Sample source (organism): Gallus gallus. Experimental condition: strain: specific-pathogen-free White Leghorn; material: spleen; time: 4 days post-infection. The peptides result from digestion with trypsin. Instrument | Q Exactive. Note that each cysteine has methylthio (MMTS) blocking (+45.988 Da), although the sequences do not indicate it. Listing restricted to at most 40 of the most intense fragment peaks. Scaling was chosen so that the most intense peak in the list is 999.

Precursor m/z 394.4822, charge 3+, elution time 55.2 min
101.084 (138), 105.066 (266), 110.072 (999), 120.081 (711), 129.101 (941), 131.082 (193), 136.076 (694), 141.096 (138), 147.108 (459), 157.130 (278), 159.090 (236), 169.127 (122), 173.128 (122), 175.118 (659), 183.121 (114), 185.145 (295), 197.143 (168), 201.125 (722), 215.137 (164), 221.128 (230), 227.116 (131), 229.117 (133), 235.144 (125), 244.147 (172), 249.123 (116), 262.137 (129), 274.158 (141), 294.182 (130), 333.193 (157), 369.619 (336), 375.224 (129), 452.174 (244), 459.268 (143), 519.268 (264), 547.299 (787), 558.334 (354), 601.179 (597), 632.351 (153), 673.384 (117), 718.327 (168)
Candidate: SQDLHCGACR (confidence 0.90)
Mods: only the fixed ones | Precursor error: +0.2 ppm | Intensity explained: 23% | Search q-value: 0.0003 | Protein: Canopy FGF signaling regulator 2 (CNPY2, A0A8V1A106) | Position in protein: 33-42 | Protein's organism: Gallus gallus | Precursor neutral mass: 1180.425 Da | Order taken from the database: S1-L4, G7-C9
Assigned peaks:
175.118 → y1
452.174 → y4
601.179 → y5
369.619 → y6++
110.072 → imm H